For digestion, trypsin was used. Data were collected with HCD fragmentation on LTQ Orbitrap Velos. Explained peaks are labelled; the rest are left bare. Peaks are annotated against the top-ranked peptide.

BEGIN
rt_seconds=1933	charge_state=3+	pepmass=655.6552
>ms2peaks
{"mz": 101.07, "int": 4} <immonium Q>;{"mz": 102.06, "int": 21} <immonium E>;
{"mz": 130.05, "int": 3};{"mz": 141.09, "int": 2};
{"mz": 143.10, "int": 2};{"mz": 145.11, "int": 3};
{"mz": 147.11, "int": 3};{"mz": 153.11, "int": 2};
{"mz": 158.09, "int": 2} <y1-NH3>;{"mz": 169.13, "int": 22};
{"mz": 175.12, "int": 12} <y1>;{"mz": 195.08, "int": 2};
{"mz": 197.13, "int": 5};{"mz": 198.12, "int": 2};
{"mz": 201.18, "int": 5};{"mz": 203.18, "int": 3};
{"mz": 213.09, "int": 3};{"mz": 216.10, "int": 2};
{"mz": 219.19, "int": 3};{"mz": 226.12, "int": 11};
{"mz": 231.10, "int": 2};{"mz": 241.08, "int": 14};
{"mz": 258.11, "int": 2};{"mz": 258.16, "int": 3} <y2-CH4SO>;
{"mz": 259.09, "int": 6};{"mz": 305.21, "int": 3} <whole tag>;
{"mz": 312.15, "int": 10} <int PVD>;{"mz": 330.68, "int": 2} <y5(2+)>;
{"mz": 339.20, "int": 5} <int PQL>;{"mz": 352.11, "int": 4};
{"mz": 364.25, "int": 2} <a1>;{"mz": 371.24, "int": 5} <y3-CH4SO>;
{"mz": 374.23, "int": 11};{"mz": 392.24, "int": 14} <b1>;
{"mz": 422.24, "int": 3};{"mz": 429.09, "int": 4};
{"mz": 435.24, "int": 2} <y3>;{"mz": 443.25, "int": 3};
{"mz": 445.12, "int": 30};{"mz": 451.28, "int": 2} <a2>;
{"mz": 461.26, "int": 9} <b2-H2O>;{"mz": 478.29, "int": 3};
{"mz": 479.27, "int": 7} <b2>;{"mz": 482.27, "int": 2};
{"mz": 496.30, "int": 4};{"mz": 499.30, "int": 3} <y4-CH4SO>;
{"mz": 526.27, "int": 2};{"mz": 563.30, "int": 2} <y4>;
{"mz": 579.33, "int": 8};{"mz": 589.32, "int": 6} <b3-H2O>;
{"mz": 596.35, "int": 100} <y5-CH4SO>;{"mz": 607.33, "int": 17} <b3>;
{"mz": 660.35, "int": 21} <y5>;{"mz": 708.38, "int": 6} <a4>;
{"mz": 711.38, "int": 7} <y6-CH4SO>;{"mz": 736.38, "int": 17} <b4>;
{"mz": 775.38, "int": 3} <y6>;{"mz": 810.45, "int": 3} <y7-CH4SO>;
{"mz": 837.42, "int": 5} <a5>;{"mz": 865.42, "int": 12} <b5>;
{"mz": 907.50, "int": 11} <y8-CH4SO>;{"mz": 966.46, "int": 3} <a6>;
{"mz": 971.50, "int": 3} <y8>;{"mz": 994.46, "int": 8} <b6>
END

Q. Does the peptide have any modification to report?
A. Yes. What should be reported: an iTRAQ 8-plex tag on the N-terminus and oxidation on M13.

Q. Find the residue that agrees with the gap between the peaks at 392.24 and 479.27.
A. They sit 87.03 apart, and that matches serine (S) (residue mass 87.03).

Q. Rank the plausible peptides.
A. [iTRAQ8plex]-SSQEEEPVDPQLM[Oxidation]R
Chance of being right: 0.99
Other possibilities: none